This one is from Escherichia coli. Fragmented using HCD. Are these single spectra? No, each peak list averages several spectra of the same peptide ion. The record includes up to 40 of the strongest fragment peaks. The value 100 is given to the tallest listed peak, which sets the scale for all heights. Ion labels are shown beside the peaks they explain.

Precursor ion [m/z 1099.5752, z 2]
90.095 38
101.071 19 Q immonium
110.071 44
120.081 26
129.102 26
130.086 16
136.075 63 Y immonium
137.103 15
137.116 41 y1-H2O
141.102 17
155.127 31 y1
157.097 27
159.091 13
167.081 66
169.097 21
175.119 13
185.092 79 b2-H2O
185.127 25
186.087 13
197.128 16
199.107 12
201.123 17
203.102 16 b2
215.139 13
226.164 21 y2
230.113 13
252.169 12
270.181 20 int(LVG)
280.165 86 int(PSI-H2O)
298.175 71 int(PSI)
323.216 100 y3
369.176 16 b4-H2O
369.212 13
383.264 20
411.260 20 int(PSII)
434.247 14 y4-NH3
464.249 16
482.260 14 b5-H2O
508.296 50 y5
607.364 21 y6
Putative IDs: {"TTPSIIAYTQDGETLVGQPAK[Label:13C(6)15N(2)]": "very likely"}
Chemical formula: C90[13C]6H156N22[15N]2O34
Monoisotopic mass: 2197.1358 Da
Cleavages seen: 6 of 20
From protein: Chaperone protein DnaK (dnaK, P0A6Y8)
Order not shown by the fragments: P3-L15, G17-Q18